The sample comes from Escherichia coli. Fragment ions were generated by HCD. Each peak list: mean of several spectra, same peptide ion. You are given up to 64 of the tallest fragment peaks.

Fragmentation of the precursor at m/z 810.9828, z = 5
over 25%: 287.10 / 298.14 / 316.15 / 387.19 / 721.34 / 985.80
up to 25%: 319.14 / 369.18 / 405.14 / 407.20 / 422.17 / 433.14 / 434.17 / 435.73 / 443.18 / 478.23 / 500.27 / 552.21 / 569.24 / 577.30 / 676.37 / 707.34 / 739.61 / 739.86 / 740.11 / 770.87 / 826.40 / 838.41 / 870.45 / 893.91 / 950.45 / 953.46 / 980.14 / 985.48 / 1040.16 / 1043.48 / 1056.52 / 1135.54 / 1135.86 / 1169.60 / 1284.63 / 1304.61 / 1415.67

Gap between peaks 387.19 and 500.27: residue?
They sit 113.08 apart, and that matches leucine or isoleucine (L/I) (residue mass 113.08).

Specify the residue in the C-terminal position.
Lysine [K].

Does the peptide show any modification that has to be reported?
No modification to report.

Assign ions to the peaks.
407.20 is y3 +MEK, 478.23 is y4 +A, 577.30 is y5 +V, 676.37 is y6 +V, 870.45 is y8 +GH, 435.73 is y8++, 985.48 is y9 +D, 1056.52 is y10 +A, 1169.60 is y11 +L, 1284.63 is y12 +D, 1415.67 is y13 +M, 826.40 is y15++ +HV, 838.41 is y23+++, 953.46 is y26+++ +TED, 985.80 is y27+++ +P, 1040.16 is y28+++ +Y, 316.15 is b3 +DSL, 387.19 is b4 +A, 500.27 is b5 +I, 298.14 is b3-H2O, 369.18 is b4-H2O, 287.10 is GND internal, 319.14 is FGN internal, 434.17 is FGND internal, 443.18 is PTED internal

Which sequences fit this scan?
1. DSLAIFGNDYPTEDGTGVRDYIHVMDLADGHVVAMEK: very high

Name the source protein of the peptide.
UDP-glucose 4-epimerase (galE, P09147), residues 213 to 249.

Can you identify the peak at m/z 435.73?
m/z 435.73 is assigned as y8++, that is, the last 8 residues (GHVVAMEK), charge 2+.

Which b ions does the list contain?
b3, b4 and b5.

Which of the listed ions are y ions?
y3, y4, y5, y6, y8, y9, y10, y11, y12, y13, y15, y23, y26, y27 and y28.